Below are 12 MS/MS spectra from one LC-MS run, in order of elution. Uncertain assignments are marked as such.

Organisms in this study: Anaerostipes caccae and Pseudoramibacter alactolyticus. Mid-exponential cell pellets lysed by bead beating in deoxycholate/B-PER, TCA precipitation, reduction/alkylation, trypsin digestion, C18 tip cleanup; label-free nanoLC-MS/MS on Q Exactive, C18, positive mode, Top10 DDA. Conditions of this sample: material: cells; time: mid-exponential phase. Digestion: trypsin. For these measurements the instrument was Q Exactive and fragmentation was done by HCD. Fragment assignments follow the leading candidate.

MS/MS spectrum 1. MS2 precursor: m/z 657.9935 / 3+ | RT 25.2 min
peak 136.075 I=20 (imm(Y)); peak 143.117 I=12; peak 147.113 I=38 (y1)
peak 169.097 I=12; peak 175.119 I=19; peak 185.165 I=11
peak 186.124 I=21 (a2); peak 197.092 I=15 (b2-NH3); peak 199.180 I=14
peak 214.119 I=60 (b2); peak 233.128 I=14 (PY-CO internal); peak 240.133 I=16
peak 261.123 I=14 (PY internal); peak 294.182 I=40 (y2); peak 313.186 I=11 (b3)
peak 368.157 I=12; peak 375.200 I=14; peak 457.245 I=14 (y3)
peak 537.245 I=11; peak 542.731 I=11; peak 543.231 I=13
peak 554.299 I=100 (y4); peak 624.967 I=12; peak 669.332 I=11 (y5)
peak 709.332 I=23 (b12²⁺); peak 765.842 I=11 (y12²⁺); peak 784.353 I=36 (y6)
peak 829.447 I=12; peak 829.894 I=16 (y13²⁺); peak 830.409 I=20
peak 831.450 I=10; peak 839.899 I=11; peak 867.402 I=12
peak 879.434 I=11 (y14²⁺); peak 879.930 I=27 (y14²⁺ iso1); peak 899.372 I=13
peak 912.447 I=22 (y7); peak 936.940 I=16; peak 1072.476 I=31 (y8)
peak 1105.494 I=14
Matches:
- VNVKDETLC[+57.0215]KDDPYFK with an M+1 precursor - 0.99
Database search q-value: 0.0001

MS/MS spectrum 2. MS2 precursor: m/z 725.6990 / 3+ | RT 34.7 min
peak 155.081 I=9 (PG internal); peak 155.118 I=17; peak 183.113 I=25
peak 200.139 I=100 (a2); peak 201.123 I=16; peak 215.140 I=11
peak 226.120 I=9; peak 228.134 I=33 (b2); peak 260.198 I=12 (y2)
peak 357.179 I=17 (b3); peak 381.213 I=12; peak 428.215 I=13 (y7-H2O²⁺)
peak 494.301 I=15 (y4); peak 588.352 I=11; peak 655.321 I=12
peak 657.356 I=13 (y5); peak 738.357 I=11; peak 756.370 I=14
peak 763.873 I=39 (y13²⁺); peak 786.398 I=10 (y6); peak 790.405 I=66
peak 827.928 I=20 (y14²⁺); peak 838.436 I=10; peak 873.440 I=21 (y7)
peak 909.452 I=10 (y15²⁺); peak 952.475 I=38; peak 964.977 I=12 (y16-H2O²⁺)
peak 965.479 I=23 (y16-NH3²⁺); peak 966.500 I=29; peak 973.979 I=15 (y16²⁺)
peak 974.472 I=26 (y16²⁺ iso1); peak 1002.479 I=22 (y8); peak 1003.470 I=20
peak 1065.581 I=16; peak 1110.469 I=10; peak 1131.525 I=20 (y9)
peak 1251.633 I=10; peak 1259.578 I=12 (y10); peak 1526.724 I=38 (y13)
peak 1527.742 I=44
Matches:
- NLEYKPGLQEESEYYAIK with an M+1 precursor - 0.99
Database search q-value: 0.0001

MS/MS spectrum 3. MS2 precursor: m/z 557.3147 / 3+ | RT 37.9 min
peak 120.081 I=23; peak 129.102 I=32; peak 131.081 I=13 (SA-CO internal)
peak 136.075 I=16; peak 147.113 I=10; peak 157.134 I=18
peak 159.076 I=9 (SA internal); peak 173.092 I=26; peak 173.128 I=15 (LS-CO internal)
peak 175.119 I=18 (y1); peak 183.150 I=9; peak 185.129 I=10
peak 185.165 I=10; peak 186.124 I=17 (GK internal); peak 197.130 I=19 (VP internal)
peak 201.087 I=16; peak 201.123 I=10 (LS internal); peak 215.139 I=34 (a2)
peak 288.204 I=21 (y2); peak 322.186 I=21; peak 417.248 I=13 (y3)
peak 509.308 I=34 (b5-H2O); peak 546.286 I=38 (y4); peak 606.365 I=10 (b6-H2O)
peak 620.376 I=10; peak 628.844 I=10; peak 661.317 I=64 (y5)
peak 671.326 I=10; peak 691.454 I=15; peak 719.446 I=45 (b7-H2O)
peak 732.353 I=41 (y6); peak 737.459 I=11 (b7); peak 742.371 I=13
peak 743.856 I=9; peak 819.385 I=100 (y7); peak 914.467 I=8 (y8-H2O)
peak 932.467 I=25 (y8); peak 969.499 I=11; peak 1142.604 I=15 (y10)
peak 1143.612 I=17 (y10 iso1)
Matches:
- EIGKVPLLSADEEIR with an M+1 precursor - 0.99
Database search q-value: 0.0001

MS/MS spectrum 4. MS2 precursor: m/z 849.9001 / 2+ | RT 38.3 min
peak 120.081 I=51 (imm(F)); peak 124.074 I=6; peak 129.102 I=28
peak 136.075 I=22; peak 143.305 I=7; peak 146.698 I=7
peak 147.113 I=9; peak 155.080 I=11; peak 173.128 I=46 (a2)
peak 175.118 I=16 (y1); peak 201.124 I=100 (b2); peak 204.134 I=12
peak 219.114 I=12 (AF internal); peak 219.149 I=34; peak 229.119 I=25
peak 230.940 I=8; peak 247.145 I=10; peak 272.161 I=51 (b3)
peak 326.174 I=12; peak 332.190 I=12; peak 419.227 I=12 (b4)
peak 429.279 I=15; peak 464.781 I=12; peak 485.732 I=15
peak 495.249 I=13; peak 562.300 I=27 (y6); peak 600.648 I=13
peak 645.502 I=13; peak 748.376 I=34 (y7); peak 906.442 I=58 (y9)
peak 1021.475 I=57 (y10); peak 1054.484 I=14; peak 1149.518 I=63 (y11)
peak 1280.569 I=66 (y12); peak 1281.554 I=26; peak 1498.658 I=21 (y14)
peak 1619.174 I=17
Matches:
- TVAFMQN[+0.9840]GTWAATSGR - 0.99
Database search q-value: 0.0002

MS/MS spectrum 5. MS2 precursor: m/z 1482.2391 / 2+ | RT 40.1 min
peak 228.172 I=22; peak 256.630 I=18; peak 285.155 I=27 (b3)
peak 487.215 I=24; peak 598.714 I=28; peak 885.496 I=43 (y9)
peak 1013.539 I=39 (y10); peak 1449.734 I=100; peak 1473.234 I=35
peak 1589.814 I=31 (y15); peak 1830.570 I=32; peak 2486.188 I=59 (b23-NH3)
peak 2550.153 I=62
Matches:
- ANVKPEQVDEVYM[+15.9949]GC[+57.0215]VIQAGLGQNVAR with an M+2 precursor - 0.55

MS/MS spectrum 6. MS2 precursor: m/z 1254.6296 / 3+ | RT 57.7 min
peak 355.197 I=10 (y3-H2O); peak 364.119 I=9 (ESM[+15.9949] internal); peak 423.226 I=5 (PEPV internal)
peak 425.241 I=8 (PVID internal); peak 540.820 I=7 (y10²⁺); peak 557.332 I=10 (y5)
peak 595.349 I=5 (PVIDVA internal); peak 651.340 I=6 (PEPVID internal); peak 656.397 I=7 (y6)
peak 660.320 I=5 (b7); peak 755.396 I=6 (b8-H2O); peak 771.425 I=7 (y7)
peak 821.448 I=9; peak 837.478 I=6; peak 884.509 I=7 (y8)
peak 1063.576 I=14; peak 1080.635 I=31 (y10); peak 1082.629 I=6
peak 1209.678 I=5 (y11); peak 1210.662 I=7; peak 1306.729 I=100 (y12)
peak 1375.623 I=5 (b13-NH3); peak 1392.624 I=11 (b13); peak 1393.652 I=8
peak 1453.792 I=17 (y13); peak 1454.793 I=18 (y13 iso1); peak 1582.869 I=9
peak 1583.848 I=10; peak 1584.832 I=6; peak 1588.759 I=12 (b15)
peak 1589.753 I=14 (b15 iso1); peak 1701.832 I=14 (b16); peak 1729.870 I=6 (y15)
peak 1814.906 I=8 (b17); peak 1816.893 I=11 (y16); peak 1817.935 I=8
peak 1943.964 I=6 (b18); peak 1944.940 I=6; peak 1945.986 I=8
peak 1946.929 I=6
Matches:
- ITATGDTIC[+57.0215]DEKSPVILESM[+15.9949]EFPEPVIDVAIEPK with an M+2 precursor - 0.90
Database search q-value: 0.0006

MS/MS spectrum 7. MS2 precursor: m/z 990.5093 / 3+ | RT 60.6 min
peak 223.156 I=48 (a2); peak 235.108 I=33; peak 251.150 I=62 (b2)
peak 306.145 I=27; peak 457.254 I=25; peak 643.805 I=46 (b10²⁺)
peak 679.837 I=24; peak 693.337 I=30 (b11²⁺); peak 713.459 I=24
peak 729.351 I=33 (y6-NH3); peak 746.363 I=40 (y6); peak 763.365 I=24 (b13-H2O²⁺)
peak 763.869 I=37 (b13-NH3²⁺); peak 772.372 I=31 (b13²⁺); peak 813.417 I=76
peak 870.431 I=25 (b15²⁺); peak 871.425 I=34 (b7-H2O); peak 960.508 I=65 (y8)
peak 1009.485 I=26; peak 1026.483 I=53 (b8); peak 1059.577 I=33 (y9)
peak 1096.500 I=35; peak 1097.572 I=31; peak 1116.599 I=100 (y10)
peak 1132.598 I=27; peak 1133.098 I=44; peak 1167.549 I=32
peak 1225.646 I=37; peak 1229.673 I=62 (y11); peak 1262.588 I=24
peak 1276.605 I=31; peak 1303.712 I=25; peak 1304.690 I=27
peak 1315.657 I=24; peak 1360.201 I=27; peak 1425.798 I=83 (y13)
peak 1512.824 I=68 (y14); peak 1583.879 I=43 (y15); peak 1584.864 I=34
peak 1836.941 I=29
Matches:
- HLEFFNTHPYVASPVIGVTLALEEER with an M+1 precursor - 0.90
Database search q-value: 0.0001

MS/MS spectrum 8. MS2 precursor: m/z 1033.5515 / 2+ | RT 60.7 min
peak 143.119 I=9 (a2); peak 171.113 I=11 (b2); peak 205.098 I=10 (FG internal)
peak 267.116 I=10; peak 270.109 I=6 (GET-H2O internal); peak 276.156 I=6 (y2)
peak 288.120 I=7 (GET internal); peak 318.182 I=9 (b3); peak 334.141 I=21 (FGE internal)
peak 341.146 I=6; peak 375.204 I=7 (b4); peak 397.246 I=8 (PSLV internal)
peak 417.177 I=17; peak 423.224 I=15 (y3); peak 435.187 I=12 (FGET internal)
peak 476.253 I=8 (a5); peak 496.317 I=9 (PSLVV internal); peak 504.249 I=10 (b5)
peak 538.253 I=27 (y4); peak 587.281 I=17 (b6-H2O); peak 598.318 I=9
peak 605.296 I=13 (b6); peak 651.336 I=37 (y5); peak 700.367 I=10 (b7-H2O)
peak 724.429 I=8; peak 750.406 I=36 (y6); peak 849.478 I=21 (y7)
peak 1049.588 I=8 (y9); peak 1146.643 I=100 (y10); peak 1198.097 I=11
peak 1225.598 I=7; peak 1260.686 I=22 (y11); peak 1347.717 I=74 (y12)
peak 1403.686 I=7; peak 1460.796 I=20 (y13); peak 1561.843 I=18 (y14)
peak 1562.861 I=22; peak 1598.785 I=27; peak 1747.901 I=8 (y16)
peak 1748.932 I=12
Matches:
- AVFGETISNPSLVVLDFEK with an M+1 precursor - 0.99
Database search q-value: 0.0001

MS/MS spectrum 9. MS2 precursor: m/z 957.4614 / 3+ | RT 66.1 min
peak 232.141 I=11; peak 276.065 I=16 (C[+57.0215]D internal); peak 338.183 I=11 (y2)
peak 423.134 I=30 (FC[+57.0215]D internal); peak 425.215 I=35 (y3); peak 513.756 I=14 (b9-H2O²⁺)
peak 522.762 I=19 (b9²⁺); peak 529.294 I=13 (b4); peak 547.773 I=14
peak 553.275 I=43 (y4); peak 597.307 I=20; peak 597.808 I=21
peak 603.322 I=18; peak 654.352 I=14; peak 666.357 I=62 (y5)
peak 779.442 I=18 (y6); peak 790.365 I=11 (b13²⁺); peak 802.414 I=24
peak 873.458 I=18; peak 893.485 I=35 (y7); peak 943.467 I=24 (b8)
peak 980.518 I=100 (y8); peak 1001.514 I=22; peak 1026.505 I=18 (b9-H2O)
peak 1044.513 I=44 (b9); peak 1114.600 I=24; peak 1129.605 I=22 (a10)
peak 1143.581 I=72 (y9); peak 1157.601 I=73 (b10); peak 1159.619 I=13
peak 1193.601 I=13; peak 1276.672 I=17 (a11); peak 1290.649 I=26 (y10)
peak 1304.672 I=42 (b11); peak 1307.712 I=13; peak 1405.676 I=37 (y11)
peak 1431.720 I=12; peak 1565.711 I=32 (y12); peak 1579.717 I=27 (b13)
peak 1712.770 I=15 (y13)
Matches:
- LC[+57.0215]VRPTSETLFC[+57.0215]DFYSNIIQSYR with an M+1 precursor - 0.99
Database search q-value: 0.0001

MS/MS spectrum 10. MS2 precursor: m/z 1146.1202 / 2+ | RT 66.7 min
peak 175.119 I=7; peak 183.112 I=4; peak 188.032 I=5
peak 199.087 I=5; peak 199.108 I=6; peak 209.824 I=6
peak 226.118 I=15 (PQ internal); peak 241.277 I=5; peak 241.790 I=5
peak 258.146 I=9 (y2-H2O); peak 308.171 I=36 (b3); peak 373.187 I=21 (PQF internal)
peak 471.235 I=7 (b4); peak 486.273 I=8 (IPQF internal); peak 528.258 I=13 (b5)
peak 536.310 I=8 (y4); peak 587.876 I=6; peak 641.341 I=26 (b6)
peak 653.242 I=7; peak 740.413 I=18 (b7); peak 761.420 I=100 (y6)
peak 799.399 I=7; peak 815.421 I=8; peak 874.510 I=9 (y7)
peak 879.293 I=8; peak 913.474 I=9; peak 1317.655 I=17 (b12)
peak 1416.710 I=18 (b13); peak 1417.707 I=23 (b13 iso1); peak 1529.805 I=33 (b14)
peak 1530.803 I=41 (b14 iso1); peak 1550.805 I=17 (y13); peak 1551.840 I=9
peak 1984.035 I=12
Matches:
- VAHYGLVGDLYEVIPQFIEK with an M+1 precursor - 0.90
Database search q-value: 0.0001

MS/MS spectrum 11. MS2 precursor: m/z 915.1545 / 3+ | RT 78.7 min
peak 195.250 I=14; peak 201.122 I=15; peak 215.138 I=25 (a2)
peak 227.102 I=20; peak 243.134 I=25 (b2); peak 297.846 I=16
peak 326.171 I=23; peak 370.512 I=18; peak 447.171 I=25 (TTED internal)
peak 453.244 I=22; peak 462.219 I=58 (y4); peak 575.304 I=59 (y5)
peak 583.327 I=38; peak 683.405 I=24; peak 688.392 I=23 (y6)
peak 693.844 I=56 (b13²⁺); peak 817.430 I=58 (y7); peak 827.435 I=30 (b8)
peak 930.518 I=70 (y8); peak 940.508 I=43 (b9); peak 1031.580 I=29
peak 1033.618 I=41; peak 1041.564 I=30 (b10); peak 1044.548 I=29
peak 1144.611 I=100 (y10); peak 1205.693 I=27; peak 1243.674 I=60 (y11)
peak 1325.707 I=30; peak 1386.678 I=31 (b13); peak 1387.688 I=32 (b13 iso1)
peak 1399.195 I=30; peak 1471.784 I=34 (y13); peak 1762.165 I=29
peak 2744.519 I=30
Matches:
- IEGGKLNDITTEDIVDVIEILGEEK with an M+1 precursor - 0.99
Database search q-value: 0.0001

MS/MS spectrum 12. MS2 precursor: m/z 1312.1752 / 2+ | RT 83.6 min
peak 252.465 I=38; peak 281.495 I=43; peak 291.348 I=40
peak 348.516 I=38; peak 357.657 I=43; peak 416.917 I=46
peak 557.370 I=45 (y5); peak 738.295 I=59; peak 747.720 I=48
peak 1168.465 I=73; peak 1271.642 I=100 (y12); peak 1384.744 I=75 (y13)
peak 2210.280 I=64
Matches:
- GLDLFTSEFEVIDDLNAADAVLVR with an M+1 precursor - 0.60